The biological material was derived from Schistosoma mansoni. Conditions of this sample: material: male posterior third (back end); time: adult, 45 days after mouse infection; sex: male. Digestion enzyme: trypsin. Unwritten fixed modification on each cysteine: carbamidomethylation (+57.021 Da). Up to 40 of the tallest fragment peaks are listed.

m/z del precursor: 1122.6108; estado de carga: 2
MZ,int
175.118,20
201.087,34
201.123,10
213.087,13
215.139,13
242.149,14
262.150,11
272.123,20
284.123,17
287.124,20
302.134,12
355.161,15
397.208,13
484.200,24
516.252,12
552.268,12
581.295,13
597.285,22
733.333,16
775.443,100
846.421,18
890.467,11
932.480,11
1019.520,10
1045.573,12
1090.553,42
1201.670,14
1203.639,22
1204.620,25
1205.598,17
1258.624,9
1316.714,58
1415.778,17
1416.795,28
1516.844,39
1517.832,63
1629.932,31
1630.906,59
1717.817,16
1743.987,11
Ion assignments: 775.443 (y(6)) | 890.467 (y(7) +D) | 1019.520 (y(8) +E) | 1090.553 (y(9) +A) | 1203.639 (y(10) +L) | 1316.714 (y(11) +L) | 1415.778 (y(12) +V) | 1516.844 (y(13) +T) | 1629.932 (y(14) +L) | 201.087 (b(2) +AE) | 272.123 (b(3) +A) | 484.200 (b(5)-H2O) | 597.285 (b(6)-H2O) | 201.123 (TV internal) | 213.087 (PD internal) | 215.139 (TI internal) | 284.123 (AET-H2O internal) | 302.134 (AET internal) | 516.252 (DFRP internal)
Match: AEAETILTVLLAEDFRPDLK (almost certain)
PTMs: none | Chemical formula: C101H166N24O33 | Theoretical neutral mass: 2243.2049 Da | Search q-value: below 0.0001 | Protein: Putative titin (G4V6G9) | Residues: 653-672 | Taxon: Schistosoma mansoni | Precursor neutral mass: 2243.207 Da | Stretches of unproven order: A1-E2, E4-I6, F15-K20